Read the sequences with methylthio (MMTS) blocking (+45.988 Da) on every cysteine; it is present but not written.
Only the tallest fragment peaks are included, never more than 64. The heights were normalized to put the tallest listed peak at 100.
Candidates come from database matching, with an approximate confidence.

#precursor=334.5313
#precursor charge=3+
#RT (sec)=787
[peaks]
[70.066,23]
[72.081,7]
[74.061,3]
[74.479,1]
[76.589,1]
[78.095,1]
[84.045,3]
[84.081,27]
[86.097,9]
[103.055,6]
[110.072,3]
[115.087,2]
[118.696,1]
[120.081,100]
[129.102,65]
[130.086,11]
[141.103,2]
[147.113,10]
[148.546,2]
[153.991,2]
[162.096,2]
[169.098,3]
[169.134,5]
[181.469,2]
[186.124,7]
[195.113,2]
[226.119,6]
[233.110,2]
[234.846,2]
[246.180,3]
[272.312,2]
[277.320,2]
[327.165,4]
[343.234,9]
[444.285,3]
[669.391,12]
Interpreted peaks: 70.066 is P immonium, 72.081 is V immonium, 74.061 is y1^2, 84.045 is Q-NH3 immonium, 84.081 is K-NH3 immonium, 120.081 is F immonium, 129.102 is y1-H2O, 130.086 is y1-NH3, 147.113 is y1, 186.124 is internal GK, 226.119 is internal PQ, 246.180 is y2, 327.165 is internal PQT, 343.234 is y3, 444.285 is y4, 669.391 is y6
Candidates, best first:
1. FGKPQTPVK [98%]
Mods: none
Chemical formula: C47H76N12O12
Precursor mass error: +1.5 ppm
Share of listed intensity explained: 85%
Bonds covered: 5 of 8
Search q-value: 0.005
Source protein: Conserved oligomeric Golgi complex subunit 4 (LOC103508486, A0A3Q0IRI8)
Observed mass: 1000.572 Da

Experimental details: Taxon: Diaphorina citri. The protein sample was treated with trypsin for digestion. Instrument: Q Exactive.